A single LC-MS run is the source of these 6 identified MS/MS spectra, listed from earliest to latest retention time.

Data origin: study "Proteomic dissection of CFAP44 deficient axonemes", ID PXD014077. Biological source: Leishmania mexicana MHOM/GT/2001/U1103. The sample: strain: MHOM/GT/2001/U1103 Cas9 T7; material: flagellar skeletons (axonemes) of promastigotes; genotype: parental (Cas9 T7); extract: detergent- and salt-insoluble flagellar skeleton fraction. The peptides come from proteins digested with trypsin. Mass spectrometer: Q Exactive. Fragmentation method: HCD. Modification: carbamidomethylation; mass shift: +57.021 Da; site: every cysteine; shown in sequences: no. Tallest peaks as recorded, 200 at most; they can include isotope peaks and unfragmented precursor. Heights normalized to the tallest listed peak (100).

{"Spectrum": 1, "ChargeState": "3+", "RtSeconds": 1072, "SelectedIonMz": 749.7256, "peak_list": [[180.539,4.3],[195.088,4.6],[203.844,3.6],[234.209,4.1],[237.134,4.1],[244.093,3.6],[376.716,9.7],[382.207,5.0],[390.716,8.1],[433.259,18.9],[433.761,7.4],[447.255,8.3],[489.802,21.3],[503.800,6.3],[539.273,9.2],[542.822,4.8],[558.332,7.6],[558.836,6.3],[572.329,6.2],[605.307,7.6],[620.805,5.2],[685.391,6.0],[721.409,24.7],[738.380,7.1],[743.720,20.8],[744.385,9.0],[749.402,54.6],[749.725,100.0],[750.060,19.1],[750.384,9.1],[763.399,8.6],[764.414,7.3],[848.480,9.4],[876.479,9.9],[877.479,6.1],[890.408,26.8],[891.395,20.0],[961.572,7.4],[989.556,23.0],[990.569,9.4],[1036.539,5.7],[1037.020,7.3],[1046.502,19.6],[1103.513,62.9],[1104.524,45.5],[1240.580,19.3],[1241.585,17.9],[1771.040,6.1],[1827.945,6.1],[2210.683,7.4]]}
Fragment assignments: 605.307 is y6, 890.408 is y9, 1046.502 is y11, 1103.513 is y12, 1240.580 is y13, 390.716 is b6++, 447.255 is b7++, 503.800 is b8++, 572.329 is b9++, 764.414 is b14++, 1036.539 is b20++, 1037.020 is y20-NH3++, 763.399 is b6-NH3, 382.207 is b6-NH3++, 876.479 is b7-NH3, 989.556 is b8-NH3, 743.720 is prec-NH3+++, 195.088 is int. HG, 877.479 is b7-NH3 isotope, 1104.524 is y12 isotope, 1241.585 is y13 isotope
Ranking:
#1 RRPNQQLLHGGVGNNTGSANR picked at isotope +1 (good)
Bond coverage: 9 of 20
Measured neutral mass: 2246.155 Da (M+1 peak)
Residues whose order the peaks leave open: R1-Q6, G11-V12, G13-N14, T16-N20

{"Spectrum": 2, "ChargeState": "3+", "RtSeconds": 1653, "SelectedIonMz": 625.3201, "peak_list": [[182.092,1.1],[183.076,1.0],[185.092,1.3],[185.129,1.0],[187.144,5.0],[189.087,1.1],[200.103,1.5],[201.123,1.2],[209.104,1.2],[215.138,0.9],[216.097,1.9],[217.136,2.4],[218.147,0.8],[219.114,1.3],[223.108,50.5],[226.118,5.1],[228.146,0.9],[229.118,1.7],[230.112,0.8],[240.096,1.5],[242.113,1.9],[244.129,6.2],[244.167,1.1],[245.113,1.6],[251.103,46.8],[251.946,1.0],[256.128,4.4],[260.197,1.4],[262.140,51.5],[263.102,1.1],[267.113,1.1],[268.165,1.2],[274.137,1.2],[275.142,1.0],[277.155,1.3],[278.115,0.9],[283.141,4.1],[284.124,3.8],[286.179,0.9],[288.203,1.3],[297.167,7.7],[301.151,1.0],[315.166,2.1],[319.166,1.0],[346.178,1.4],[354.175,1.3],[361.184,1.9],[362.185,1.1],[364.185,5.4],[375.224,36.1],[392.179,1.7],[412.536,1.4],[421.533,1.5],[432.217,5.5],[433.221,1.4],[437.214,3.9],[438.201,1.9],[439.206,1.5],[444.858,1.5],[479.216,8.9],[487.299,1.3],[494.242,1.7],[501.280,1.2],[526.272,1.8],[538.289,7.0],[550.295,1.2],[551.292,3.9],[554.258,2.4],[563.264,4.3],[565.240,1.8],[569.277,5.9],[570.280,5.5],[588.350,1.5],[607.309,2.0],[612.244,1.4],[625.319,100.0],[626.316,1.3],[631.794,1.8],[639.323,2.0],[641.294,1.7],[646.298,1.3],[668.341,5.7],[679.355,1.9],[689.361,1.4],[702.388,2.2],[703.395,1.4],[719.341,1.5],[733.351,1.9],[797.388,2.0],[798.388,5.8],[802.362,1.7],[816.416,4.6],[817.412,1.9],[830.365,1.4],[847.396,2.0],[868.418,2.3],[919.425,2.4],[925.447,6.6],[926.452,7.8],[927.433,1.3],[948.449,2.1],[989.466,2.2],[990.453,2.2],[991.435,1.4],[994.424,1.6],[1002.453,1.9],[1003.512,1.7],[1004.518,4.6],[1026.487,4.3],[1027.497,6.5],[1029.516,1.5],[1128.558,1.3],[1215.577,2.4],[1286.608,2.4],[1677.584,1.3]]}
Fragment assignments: 361.184 is y3, 432.217 is y4, 569.277 is y5, 668.341 is y6, 797.388 is y7, 868.418 is y8, 925.447 is y9, 1026.487 is y10, 200.103 is b2, 301.151 is b3, 1003.512 is b11, 182.092 is b2-H2O, 183.076 is b2-NH3, 283.141 is b3-H2O, 284.124 is b3-NH3, 354.175 is b4-H2O, 433.221 is y4 isotope, 570.280 is y5 isotope, 798.388 is y7 isotope, 926.452 is y9 isotope, 1004.518 is b11 isotope, 1027.497 is y10 isotope
Ranking:
#1 QATATIASTTGAEVHAGER picked at isotope +3 (good)
Bond coverage: 10 of 18
Measured neutral mass: 1872.938 Da (M+3 peak)
Residues whose order the peaks leave open: Q1-A2, A4-T9, G17-R19

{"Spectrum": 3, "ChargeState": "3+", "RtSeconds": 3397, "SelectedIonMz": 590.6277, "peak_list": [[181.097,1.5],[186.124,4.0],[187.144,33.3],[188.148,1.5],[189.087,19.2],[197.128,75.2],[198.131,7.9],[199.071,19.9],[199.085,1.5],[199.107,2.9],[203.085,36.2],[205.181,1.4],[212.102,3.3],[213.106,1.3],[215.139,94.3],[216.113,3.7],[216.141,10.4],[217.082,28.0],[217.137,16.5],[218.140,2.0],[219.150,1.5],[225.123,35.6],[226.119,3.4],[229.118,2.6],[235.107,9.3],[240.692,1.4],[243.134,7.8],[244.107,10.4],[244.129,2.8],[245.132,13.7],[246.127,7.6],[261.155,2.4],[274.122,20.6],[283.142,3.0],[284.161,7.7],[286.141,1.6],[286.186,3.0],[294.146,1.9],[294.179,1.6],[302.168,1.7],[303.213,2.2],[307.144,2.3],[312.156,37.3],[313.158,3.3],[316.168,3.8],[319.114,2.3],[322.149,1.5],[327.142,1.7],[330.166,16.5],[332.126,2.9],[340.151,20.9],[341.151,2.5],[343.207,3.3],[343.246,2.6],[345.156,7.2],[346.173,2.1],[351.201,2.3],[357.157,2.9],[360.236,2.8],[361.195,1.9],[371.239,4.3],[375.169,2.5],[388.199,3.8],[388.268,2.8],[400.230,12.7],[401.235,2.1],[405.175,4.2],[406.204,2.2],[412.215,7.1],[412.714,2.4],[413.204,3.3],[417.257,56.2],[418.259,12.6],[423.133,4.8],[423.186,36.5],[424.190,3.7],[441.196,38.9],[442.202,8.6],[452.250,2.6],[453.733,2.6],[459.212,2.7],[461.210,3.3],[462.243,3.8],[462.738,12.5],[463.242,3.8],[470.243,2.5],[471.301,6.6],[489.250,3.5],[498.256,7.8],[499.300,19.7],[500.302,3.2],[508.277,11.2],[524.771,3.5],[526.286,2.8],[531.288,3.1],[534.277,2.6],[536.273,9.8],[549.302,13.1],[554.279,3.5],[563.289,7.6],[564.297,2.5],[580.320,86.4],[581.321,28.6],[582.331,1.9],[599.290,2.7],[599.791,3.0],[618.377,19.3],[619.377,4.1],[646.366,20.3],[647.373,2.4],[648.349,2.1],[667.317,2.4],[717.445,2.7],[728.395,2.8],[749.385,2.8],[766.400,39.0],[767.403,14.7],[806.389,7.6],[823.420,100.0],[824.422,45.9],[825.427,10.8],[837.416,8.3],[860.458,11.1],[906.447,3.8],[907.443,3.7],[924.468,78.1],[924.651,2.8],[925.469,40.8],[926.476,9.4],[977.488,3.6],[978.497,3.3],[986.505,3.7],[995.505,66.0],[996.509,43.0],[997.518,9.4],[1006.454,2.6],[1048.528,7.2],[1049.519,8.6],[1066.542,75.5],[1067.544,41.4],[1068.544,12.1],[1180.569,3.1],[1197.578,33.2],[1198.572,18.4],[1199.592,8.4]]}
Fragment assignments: 303.213 is y2, 360.236 is y3, 417.257 is y4, 580.320 is y5, 766.400 is y6, 823.420 is y7, 412.215 is y7++, 924.468 is y8, 462.738 is y8++, 995.505 is y9, 498.256 is y9++, 1066.542 is y10, 1197.578 is y11, 599.290 is y11++, 243.134 is b2, 459.212 is b4, 286.186 is y2-NH3, 343.207 is y3-NH3, 400.230 is y4-NH3, 563.289 is y5-NH3, 806.389 is y7-NH3, 453.733 is y8-H2O++, 977.488 is y9-H2O, 489.250 is y9-H2O++, 1048.528 is y10-H2O, 1049.519 is y10-NH3, 524.771 is y10-H2O++, 225.123 is b2-H2O, 340.151 is b3-H2O, 441.196 is b4-H2O, 554.279 is b5-H2O, 215.139 is a2, 330.166 is a3, 186.124 is int. GK, 189.087 is int. DT-CO, 199.071 is int. DT-H2O, 203.085 is int. MA, 216.113 is int. GW-CO, 217.082 is int. DT, 217.137 is int. IM-CO, 226.119 is int. AAT-H2O, 229.118 is int. LD, 244.107 is int. GW, 244.129 is int. AAT, 245.132 is int. IM, 274.122 is int. MAA, 316.168 is int. IMA, 327.142 is int. TGW-H2O, 345.156 is int. TGW, 375.169 is int. MAAT, 216.141 is a2 isotope, 218.140 is int. IM-CO isotope, 341.151 is b3-H2O isotope, 401.235 is y4-NH3 isotope, 412.714 is y7++ isotope, 418.259 is y4 isotope, 442.202 is b4-H2O isotope, 463.242 is y8++ isotope, 564.297 is y5-NH3 isotope, 581.321 is y5 isotope, 599.791 is y11++ isotope, 767.403 is y6 isotope, 824.422 is y7 isotope, 825.427 is y7 2nd isotope, 925.469 is y8 isotope, 926.476 is y8 2nd isotope, 978.497 is y9-H2O isotope, 996.509 is y9 isotope, 997.518 is y9 2nd isotope, 1067.544 is y10 isotope, 1068.544 is y10 2nd isotope, 1198.572 is y11 isotope
Ranking:
#1 ELDTIMAATGWYGGKR picked at isotope +1 (firm)
Bond coverage: 12 of 15
Measured neutral mass: 1768.861 Da (M+1 peak)
Residues whose order the peaks leave open: E1-L2, D3-T4, K15-R16

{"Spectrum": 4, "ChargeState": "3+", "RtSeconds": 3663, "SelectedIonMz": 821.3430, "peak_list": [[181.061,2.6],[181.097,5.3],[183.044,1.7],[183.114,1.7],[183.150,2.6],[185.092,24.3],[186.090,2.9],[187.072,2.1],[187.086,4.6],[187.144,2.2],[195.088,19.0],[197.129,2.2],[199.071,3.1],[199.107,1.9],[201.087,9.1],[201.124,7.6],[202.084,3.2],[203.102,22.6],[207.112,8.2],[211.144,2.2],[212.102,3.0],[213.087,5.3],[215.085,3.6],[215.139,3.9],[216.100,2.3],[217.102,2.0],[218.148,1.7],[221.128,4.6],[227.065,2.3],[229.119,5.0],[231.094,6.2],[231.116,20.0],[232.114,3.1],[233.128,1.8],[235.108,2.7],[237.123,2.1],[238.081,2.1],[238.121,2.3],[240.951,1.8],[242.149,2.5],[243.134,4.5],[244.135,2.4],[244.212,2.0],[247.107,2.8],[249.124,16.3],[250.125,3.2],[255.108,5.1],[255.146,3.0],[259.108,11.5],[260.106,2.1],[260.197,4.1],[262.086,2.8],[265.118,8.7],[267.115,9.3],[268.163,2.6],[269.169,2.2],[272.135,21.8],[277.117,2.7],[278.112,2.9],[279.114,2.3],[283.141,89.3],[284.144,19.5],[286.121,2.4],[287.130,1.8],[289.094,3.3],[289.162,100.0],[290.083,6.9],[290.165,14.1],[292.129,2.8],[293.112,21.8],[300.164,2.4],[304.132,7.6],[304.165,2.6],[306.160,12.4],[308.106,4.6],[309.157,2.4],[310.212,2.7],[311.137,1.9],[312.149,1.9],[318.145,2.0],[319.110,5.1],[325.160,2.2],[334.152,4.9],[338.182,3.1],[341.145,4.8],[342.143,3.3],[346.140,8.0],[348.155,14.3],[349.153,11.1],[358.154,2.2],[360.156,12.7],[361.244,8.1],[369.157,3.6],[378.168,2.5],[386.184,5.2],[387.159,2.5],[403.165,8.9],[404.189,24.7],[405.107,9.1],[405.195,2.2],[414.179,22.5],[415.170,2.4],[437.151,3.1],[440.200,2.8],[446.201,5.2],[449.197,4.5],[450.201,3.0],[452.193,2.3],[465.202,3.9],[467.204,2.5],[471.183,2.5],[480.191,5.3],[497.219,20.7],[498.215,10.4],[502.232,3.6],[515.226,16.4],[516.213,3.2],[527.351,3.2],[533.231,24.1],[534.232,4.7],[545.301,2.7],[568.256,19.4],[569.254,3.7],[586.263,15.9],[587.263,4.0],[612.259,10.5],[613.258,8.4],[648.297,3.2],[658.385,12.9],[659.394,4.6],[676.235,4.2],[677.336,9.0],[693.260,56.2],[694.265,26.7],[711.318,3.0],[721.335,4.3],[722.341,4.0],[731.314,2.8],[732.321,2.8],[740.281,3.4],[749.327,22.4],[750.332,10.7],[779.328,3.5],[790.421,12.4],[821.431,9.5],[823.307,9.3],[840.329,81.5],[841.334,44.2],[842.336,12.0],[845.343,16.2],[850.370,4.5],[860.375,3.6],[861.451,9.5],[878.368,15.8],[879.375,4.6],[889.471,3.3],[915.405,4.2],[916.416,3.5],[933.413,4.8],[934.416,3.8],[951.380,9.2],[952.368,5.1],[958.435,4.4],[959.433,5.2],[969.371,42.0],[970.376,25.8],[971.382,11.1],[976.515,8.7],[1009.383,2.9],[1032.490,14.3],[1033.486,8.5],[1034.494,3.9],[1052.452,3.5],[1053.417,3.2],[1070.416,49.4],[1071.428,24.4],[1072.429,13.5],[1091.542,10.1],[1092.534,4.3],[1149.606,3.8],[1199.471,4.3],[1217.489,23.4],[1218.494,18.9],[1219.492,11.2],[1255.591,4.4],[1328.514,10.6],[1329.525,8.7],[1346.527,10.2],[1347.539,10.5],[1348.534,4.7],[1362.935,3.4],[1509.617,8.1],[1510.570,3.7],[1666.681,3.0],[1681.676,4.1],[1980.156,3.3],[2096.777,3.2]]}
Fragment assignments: 289.162 is y2, 404.189 is y3, 533.231 is y4, 693.260 is y5, 840.329 is y6, 969.371 is y7, 1070.416 is y8, 1217.489 is y9, 1346.527 is y10, 1681.676 is y13, 203.102 is b2, 648.297 is b6, 272.135 is y2-NH3, 387.159 is y3-NH3, 676.235 is y5-NH3, 823.307 is y6-NH3, 1199.471 is y9-H2O, 1328.514 is y10-H2O, 185.092 is b2-H2O, 348.155 is b3-H2O, 502.232 is b5-H2O, 933.413 is b9-H2O, 207.112 is int. AY-CO, 221.128 is int. FT-CO, 235.108 is int. AY, 237.123 is int. TY-CO, 247.107 is int. TY-H2O, 249.124 is int. FT, 259.108 is int. EF-H2O, 260.106 is int. QM, 265.118 is int. TY, 277.117 is int. EF, 283.141 is int. PGQ, 286.121 is int. MTA-H2O, 293.112 is int. YE, 304.132 is int. MTA, 308.106 is int. FC, 318.145 is int. YPG, 360.156 is int. EFT-H2O, 378.168 is int. EFT, 405.107 is int. CED, 414.179 is int. PGQM, 437.151 is int. EFC, 446.201 is int. YPGQ, 515.226 is int. PGQMT, 586.263 is int. PGQMTA, 250.125 is int. FT isotope, 284.144 is int. PGQ isotope, 290.165 is y2 isotope, 405.195 is y3 isotope, 534.232 is y4 isotope, 587.263 is int. PGQMTA isotope, 694.265 is y5 isotope, 841.334 is y6 isotope, 842.336 is y6 2nd isotope, 934.416 is b9-H2O isotope, 970.376 is y7 isotope, 971.382 is y7 2nd isotope, 1071.428 is y8 isotope, 1072.429 is y8 2nd isotope, 1218.494 is y9 isotope, 1219.492 is y9 2nd isotope, 1329.525 is y10-H2O isotope, 1347.539 is y10 isotope, 1348.534 is y10 2nd isotope
Ranking:
#1 TTYPGQMTAYEFTEFCEDNR picked at isotope +2 (firm)
Bond coverage: 12 of 19
Measured neutral mass: 2461.007 Da (M+2 peak)
Residues whose order the peaks leave open: Y3-Q6, T8-Y10, N19-R20

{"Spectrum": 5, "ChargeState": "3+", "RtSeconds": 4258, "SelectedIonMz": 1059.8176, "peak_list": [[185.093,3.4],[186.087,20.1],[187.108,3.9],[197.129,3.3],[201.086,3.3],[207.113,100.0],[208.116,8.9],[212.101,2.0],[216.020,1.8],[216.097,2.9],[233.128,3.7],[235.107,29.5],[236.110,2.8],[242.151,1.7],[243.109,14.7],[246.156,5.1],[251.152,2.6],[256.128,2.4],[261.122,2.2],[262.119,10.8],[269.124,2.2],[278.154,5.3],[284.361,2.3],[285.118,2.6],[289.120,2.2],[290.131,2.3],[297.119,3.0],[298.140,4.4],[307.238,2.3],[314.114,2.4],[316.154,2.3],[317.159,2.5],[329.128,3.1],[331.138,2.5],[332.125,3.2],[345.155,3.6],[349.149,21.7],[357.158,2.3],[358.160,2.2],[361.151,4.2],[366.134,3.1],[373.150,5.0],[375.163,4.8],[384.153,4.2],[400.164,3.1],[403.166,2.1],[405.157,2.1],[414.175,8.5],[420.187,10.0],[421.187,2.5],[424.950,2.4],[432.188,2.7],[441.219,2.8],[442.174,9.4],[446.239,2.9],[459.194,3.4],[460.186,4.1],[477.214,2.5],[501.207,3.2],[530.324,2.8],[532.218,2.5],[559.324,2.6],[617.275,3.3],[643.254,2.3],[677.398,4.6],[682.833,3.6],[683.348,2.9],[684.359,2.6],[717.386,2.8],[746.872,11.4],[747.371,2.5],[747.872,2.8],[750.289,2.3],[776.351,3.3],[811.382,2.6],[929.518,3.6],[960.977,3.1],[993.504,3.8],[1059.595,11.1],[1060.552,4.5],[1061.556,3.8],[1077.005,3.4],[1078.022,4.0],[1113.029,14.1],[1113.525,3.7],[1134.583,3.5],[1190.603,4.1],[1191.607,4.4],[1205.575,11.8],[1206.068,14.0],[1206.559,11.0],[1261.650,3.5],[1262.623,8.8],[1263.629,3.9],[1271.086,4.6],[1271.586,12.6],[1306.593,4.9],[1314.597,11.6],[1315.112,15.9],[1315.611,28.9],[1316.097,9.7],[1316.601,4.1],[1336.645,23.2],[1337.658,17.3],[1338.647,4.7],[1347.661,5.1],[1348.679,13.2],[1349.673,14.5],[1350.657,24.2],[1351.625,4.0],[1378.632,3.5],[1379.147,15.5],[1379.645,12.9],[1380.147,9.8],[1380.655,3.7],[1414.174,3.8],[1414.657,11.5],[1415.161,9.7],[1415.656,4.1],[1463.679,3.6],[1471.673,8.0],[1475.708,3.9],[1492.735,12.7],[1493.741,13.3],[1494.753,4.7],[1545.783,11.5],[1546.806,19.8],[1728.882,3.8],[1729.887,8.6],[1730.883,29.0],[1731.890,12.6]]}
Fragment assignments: 278.154 is y2, 441.219 is y3, 683.348 is y5, 1336.645 is y11, 1492.735 is y12, 746.872 is y12++, 960.977 is y16++, 1077.005 is y18++, 1205.575 is y20++, 1271.086 is y21++, 1314.597 is y22++, 1378.632 is y24++, 1414.174 is y25++, 235.107 is b2, 349.149 is b3, 420.187 is b4, 477.214 is b5, 261.122 is y2-NH3, 1475.708 is y12-NH3, 331.138 is b3-H2O, 332.125 is b3-NH3, 403.166 is b4-NH3, 459.194 is b5-H2O, 460.186 is b5-NH3, 617.275 is b7-H2O, 207.113 is a2, 216.097 is int. GAS, 243.109 is int. NAG, 358.160 is int. DEL, 405.157 is int. SMW, 208.116 is a2 isotope, 236.110 is b2 isotope, 421.187 is b4 isotope, 747.371 is y12++ isotope, 747.872 is y12++ 2nd isotope, 1206.068 is y20++ isotope, 1206.559 is y20++ 2nd isotope, 1271.586 is y21++ isotope, 1337.658 is y11 isotope, 1493.741 is y12 isotope, 1494.753 is y12 2nd isotope
Ranking:
#1 SFNAGASMWATMEALDRPGMPRDELYMK picked at isotope +2 (firm)
Bond coverage: 14 of 27
Measured neutral mass: 3176.431 Da (M+2 peak)
Residues whose order the peaks leave open: S1-F2, W9-A10, T11-M12, E13-D16, P18-D23, E24-L25, M27-K28

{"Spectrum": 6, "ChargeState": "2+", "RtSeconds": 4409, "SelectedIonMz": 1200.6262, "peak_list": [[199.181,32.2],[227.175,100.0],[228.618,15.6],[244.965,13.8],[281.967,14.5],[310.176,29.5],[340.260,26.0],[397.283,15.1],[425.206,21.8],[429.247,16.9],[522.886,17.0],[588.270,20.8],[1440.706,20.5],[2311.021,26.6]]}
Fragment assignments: 310.176 is y2, 425.206 is y3, 588.270 is y4, 227.175 is b2, 340.260 is b3, 199.181 is a2
Ranking:
#1 LIIVGELMEQQTLTLEYDYK picked at isotope +1 (good)
Bond coverage: 5 of 19
Measured neutral mass: 2399.238 Da (M+1 peak)
Residues whose order the peaks leave open: V4-E16, Y19-K20